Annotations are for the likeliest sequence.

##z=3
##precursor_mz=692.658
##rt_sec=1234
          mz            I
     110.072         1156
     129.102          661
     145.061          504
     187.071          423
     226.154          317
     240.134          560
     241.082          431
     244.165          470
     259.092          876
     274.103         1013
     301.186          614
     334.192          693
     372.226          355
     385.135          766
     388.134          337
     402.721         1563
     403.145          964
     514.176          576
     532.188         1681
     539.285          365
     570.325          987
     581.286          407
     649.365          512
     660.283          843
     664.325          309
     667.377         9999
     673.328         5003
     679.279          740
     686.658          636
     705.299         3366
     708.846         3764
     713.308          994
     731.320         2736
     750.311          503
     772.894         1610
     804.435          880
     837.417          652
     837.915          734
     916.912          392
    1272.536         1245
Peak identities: y2 +PK at 244.165 | y3 +G at 301.186 | y4 +A at 372.226 | y6 +PT at 570.325 | y7 +P at 667.377 | y7²⁺ at 334.192 | y8 +H at 804.435 | y8²⁺ at 402.721 | y13²⁺ at 581.286 | y15²⁺ +PS at 673.328 | y16²⁺ +A at 708.846 | y17²⁺ +K at 772.894 | y18²⁺ +E at 837.417 | b2 +SG at 145.061 | b3 +E at 274.103 | b4 +E at 403.145 | b5 +E at 532.188 | b6 +K at 660.283 | b7 +A at 731.320 | b14 at 1272.536 | b15²⁺ +H at 705.299 | b20²⁺ at 916.912 | y1-H2O at 129.102 | y2-H2O at 226.154 | y7-H2O at 649.365 | y15-H2O²⁺ at 664.325 | b4-H2O at 385.135 | b5-H2O at 514.176 | b7-H2O at 713.308 | precursor-H2O³⁺ at 686.658 | internal-GE at 187.071 | internal-EE-H2O at 241.082 | internal-EE at 259.092 | internal-EEE at 388.134 | imm H at 110.072 | y18²⁺ M+1 at 837.915
Top candidate: SGEEEKAPSGGGGEHPPTAGPK (0.99)
Mods: none
Formula: C86H134N26O34
Bond coverage: 13 of 21
Protein: Urea transporter 2 (SLC14A2, Q15849)
Protein positions: 442-463
Organism: Homo sapiens
Measured neutral mass: 2074.952 Da
Order not fixed by the main ion series: S1-G2, P8-S9, G10-E14, P17-T18, P21-K22

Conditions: Sample from Homo sapiens. For digestion, trypsin was used. The data were collected using HCD fragmentation.